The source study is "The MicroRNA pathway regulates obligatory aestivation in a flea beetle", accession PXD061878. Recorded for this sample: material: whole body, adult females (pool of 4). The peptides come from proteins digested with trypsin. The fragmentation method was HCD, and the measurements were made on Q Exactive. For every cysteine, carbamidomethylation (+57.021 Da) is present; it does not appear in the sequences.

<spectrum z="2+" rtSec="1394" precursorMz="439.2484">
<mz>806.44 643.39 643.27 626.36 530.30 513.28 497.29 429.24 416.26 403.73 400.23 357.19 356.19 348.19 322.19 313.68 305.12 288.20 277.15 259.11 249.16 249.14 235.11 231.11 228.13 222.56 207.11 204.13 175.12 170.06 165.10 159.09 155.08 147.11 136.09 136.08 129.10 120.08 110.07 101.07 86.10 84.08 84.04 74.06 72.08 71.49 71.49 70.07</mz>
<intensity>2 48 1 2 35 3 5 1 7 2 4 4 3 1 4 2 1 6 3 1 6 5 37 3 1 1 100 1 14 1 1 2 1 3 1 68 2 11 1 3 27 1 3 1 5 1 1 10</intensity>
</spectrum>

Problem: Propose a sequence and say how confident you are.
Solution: AYLNQLR
Confidence: very strong, 99%

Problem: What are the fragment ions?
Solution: 207.11 a2, 136.08 Imm-Y, 643.39 y5, 235.11 b2, 530.30 y4, 86.10 Imm-L/I, 175.12 y1, 416.26 y3, 288.20 y2, 249.16 internal-YL-CO, 322.19 y5²⁺, 84.04 Imm-Q-NH3, 356.19 internal-LNQ, 101.07 Imm-Q, 277.15 internal-YL, 513.28 y4-NH3, 313.68 y5-NH3²⁺, 626.36 y5-NH3, 403.73 y6²⁺, 228.13 internal-LN, 348.19 b3

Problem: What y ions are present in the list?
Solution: y1, y2, y3, y4, y5 and y6.

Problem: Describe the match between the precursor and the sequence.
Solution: From the calculated m/z, 439.2482, an error of +0.6 ppm follows.

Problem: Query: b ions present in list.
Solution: b2 and b3.